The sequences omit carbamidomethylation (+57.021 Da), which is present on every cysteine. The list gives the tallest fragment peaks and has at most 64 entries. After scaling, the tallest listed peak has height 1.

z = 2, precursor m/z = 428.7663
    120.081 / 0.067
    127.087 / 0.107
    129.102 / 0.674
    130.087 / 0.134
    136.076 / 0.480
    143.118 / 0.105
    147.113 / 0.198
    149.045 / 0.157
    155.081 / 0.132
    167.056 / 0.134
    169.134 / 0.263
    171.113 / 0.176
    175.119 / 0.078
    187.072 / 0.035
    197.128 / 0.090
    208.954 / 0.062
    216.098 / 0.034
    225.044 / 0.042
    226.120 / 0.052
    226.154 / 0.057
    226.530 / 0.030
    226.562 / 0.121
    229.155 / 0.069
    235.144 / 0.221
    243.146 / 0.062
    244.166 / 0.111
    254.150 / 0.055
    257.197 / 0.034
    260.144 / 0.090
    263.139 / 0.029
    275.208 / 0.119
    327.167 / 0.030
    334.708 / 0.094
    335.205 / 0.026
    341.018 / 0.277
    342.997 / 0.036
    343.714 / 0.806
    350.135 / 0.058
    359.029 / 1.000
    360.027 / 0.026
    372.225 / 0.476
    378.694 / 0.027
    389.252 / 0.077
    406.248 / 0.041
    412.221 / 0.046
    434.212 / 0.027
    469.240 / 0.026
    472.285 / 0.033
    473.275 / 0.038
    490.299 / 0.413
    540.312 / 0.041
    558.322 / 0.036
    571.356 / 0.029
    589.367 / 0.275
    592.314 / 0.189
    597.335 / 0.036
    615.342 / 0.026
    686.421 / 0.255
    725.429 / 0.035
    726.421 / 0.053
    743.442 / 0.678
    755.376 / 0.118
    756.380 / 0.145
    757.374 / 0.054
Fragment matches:
147.113	y1+ +K
275.208	y2+ +K
389.252	y3+ +N
490.299	y4+ +T
589.367	y5+ +V
686.421	y6+ +P
343.714	y6++
743.442	y7+ +G
372.225	y7++
171.113	b2+ +IG
129.102	y1-H2O+
130.087	y1-NH3+
257.197	y2-H2O+
472.285	y4-H2O+
473.275	y4-NH3+
571.356	y5-H2O+
334.708	y6-H2O++
335.205	y6-NH3++
725.429	y7-H2O+
726.421	y7-NH3+
143.118	a2+
127.087	int. GP-CO
155.081	int. GP
169.134	int. PV-CO
197.128	int. PV
216.098	int. TN
243.146	int. NK
254.150	int. GPV
412.221	int. PVTN
540.312	int. PVTNK
Top candidate: IGPVTNKK
Assignment confidence: secure, 99%
Other candidates: nothing close
Modified residues: none
Theoretical neutral mass: 855.5178 Da
Matched intensity: 58%
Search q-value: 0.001
Organism: Fervidobacterium changbaicum
Observed mass: 855.518 Da

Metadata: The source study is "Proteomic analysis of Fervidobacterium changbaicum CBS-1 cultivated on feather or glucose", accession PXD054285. The analysed material came from Fervidobacterium changbaicum. Conditions of this sample: strain: CBS-1; genome: CP026721. Proteolysis was carried out with trypsin. Spectra were acquired on Orbitrap Exploris 480.